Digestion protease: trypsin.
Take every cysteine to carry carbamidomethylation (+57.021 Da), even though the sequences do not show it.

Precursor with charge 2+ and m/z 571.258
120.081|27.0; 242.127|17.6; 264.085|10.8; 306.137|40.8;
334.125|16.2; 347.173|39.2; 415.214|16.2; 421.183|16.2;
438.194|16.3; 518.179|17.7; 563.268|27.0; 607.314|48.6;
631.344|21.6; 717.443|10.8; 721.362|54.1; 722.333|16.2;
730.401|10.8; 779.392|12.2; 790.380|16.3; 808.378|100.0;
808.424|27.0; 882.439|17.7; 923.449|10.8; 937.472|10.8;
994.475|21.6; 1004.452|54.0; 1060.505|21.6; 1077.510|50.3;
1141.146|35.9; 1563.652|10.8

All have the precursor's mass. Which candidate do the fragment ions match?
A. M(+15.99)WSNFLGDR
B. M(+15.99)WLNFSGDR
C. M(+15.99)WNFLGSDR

Answer A: M(+15.99)WSNFLGDR. The b and y ions that match come to 5 for A, 3 for B and 2 for C.

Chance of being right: 0.99
Fragment annotation: 347.173 = y3+; 607.314 = y5+; 721.362 = y6+; 994.475 = y8+; 334.125 = b2+; 790.380 = y7-H2O+; 518.179 = b4-NH3+; 120.081 = immonium F